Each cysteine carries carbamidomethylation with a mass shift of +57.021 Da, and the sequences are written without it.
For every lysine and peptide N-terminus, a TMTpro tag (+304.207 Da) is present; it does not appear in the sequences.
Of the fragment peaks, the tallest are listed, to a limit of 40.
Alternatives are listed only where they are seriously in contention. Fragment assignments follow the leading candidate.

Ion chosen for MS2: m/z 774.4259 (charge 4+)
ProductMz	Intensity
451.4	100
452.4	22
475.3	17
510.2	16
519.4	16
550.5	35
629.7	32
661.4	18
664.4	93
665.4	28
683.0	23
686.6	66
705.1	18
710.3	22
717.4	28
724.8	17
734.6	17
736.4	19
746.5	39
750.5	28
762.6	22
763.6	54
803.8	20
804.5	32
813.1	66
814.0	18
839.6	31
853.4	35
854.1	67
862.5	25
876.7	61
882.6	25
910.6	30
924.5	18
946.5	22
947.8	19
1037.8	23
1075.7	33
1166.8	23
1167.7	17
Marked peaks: y1 (451.4), y2 (550.5), y3 (664.4), y4 (763.6), y5 (876.7), y9^2+ (629.7), y10^2+ (686.6), b2 (519.4), b5 (750.5), b7 (924.5), b9 (1166.8), b12^2+ (762.6), b13^2+ (813.1), b14^2+ (862.5), y4-NH3 (746.5), b15-H2O^2+ (910.6), y1 isotope (452.4), y3 isotope (665.4), b9 isotope (1167.7)
Assignment: TLSGSSSLEDQNTVNGPVQIVNVK (confident, 99%)
Mods: only the fixed ones
Mass error: -1.9 ppm
Bonds covered: 13 of 23
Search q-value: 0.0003
Protein match: Serine/threonine-protein kinase SMG1 (SMG1, Q96Q15)
Position in protein: 3042-3065
Species: Homo sapiens
Residues whose order the peaks leave open: T1-L2, S3-S5, L8-E9, D10-N12, G16-Q19

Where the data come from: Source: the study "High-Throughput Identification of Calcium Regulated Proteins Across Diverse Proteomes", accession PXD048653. Sample origin: Homo sapiens. Digestion enzyme: trypsin. Instrument: Orbitrap Eclipse, CID. Fragment tolerance: 0.5 m/z.